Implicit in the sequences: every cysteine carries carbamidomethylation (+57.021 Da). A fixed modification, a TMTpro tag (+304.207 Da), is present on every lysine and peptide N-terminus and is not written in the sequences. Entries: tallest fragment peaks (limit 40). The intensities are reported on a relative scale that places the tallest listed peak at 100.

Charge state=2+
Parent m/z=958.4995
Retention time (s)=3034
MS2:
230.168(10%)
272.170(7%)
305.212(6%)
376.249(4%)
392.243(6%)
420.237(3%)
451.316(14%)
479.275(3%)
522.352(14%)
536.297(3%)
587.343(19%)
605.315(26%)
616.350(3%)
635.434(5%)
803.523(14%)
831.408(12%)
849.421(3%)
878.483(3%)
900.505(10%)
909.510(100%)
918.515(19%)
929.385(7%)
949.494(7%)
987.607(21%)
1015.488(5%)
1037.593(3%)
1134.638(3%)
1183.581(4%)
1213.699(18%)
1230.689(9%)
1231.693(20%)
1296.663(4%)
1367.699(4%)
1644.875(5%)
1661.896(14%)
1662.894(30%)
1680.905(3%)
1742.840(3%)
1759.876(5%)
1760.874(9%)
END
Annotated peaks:
451.32	y1
522.35	y2
635.43	y3
803.52	y5
987.61	y7
1213.70	y9
392.24	b1
479.28	b2
536.30	b3
929.39	b6
605.32	b4-H3PO4
831.41	b6-H3PO4
1015.49	b8-H3PO4
1183.58	b10-H3PO4
1296.66	b11-H3PO4
1367.70	b12-H3PO4
909.51	parent-H3PO4^2
949.49	parent-H2O^2
305.21	tag ion
Peptide call: SSGS(ph)PEPSPAIAK 99%
PTMs: phosphorylation on S4
Theoretical neutral mass: 1914.9949 Da
Bond coverage: 9 of 12
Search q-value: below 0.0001
Protein: DDB1- and CUL4-associated factor 15 (DCAF15, Q66K64)
Position in protein: 307-319
Protein's organism: Homo sapiens

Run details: Species in the dataset: Homo sapiens and Bos taurus. The proteins underwent trypsin digestion. The spectra come from Orbitrap Ascend, and fragmentation was by HCD.